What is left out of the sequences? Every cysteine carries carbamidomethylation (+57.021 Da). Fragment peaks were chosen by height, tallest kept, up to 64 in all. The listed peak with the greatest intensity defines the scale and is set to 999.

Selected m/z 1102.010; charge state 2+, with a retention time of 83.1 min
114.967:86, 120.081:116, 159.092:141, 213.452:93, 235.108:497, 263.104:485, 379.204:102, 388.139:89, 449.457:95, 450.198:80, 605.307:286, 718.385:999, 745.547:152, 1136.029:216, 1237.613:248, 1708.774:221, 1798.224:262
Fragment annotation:
379.204,y3+
605.307,y5+
718.385,y6+
1237.613,y11+
263.104,b2+
235.108,a2+
120.081,imm. F
159.092,imm. W
ID: DFMTSPTWGYALDLPEGFR
Chance of being right: 90%
Other candidates: n/a
Calculated mass: 2202.0092 Da; Explained intensity: 69%; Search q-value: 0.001

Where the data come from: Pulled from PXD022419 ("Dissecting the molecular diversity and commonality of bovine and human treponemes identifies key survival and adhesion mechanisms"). Sample details: material: cell pellet. The proteins had been digested by trypsin. Measured on Q Exactive.